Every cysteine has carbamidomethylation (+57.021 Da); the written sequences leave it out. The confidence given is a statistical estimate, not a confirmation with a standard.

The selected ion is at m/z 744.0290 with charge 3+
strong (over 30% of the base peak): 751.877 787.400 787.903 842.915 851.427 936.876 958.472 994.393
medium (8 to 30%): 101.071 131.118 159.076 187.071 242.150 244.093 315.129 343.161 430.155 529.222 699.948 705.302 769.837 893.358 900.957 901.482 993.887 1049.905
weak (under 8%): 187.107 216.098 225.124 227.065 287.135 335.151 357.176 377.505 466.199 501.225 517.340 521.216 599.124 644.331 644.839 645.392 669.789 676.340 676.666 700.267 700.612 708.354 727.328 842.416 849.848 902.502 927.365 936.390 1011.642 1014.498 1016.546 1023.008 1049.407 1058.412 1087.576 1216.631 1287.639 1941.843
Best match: DAQDVQASQAEADQQQTRLK
Probability correct: 0.99
Elemental formula: C89H148N30O37 | Calculated monoisotopic mass: 2229.0622 Da | Mass error: +1.3 ppm | Explained intensity: 49% | Cleavages seen: 13 of 19 | From protein: Ribosome-binding protein 1 (RRBP1, Q9P2E9) | Position in protein: 971-990 | Organism: Homo sapiens | Order not fixed by the main ion series: D1-A2, D13-Q15, T17-K20
Marked peaks:
- imm. Q, 101.071
- a2, 159.076
- b2, 187.071
- a3, 287.135
- b3, 315.129
- internal QDV, 343.161
- b4, 430.155
- a5, 501.225
- y4, 517.340
- b5, 529.222
- y11^2, 644.331
- y5, 645.392
- y12^2, 708.354
- y13^2, 751.877
- y14^2, 787.400
- y14^2+i, 787.903
- y15-H2O^2, 842.416
- y15-NH3^2, 842.915
- y15^2, 851.427
- y16^2, 900.957
- y17^2, 958.472
- y8, 1016.546
- y9, 1087.576
- y10, 1216.631
- y11, 1287.639

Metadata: The sample originates from Homo sapiens. Sample conditions: method: Q Exactive, LC-MS/MS. The digest was prepared with trypsin. The experiment used HCD for fragmentation.